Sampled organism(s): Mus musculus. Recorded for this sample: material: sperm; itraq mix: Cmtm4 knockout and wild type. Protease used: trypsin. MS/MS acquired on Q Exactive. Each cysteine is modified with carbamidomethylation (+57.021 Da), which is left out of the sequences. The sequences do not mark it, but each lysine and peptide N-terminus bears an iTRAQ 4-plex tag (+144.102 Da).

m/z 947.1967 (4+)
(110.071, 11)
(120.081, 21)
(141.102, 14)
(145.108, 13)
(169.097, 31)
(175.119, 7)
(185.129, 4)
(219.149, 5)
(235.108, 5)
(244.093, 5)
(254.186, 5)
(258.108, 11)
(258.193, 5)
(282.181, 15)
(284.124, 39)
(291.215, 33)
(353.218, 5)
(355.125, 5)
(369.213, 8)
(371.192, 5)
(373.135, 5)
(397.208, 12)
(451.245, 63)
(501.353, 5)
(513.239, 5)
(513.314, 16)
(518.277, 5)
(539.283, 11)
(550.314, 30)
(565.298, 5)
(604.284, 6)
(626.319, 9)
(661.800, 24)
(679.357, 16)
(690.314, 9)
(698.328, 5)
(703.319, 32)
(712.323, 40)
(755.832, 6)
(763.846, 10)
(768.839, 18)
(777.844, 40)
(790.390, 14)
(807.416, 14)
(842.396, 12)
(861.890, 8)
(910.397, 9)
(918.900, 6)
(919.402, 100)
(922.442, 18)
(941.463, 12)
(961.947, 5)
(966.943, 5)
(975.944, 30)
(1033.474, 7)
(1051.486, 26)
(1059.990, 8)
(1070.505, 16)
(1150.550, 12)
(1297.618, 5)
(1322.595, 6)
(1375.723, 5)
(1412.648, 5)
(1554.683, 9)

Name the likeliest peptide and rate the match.
1. AHCLSEVEHDTMPADLPAIAADFVEDQEVCK (prob. 0.99)

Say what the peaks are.
919.402 -> b15++; 451.245 -> y2; 777.844 -> b12++; 712.323 -> b11++; 284.124 -> int. PAD; 291.215 -> y1; 703.319 -> b11-H2O++; 169.097 -> int. PA; 550.314 -> y3; 975.944 -> b16++; 1051.486 -> y7; 661.800 -> b10++; 120.081 -> imm(F); 768.839 -> b12-H2O++; 922.442 -> y6; 1070.505 -> b8; 679.357 -> y4; 282.181 -> int. LPA; 790.390 -> y5-NH3; 141.102 -> int. PA-CO; 807.416 -> y5; 145.108 -> cleaved tag; 1150.550 -> y8; 941.463 -> b7; 842.396 -> b6; 397.208 -> int. PADL; 110.071 -> imm(H); 258.108 -> int. QE; 539.283 -> int. PAIAAD; 910.397 -> b15-H2O++; 626.319 -> b4; 1554.683 -> b12; 1059.990 -> b18++; 861.890 -> b14++; 1033.474 -> y7-H2O; 1322.595 -> b10; 604.284 -> b9++; 373.135 -> int. EDQ; 1297.618 -> y9; 513.239 -> b3; 966.943 -> b16-H2O++; 244.093 -> int. DQ; 353.218 -> int. PAIA; 355.125 -> int. EDQ-H2O; 1412.648 -> y10; 565.298 -> int. PADLPA; 371.192 -> int. IAAD; 185.129 -> int. AI

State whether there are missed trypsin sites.
The peptide contains none.

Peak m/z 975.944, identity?
m/z 975.944 is assigned as b16++, that is, the first 16 residues (AHCLSEVEHDTMPADL), charge 2+.

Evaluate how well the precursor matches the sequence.
-1.3 ppm, based on a calculated m/z of 947.1979.